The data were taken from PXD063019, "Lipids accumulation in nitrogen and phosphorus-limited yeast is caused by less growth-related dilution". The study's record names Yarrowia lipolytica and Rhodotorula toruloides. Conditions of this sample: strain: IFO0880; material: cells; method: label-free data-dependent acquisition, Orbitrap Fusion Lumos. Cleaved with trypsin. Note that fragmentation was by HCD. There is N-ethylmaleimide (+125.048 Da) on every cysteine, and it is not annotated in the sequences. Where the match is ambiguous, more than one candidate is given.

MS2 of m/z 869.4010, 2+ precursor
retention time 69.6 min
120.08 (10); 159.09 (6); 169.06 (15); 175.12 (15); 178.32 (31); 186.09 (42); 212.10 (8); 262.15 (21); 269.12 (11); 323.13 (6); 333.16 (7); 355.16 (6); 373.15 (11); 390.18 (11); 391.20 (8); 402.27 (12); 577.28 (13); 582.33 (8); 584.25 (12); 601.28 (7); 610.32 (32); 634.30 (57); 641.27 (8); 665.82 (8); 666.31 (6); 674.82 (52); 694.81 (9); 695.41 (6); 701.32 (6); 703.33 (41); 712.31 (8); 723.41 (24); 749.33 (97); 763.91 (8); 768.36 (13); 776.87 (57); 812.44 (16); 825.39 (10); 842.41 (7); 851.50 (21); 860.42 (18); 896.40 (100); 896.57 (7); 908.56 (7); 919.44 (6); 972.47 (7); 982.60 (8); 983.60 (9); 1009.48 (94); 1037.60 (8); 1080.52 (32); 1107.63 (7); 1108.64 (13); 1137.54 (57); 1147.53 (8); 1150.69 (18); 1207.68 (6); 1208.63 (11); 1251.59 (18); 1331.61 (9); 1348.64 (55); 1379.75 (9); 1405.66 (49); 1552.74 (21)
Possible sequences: {"GQFGPNGALFDGWESR": "very high"}
Theoretical neutral mass: 1736.7907 Da; Explained intensity: 76%; Cleavages seen: 14 of 15; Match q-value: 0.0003; Observed mass: 1736.787 Da
Identified fragments:
- 896.40: y7
- 749.33: y6
- 1009.48: y8
- 776.87: y14++
- 634.30: y5
- 1137.54: y10
- 1348.64: y12
- 674.82: y12++
- 1405.66: y13
- 186.09: b2
- 703.33: y13++
- 1080.52: y9
- 1552.74: y14
- 262.15: y2
- 1251.59: y11
- 175.12: y1
- 169.06: b2-NH3
- 577.28: y4
- 768.36: y14-NH3++
- 584.25: b6-NH3
- 390.18: b4
- 269.12: int. GPN
- 373.15: b4-NH3
- 120.08: immonium F
- 825.39: b9-NH3
- 694.81: y13-NH3++
- 1331.61: y12-NH3
- 391.20: y3
- 641.27: b7-NH3
- 712.31: b8-NH3
- 665.82: y12-H2O++
- 212.10: int. PN
- 972.47: b10-NH3
- 333.16: b3
- 601.28: b6
- 842.41: b9
- 159.09: immonium W
- 666.31: y12-NH3++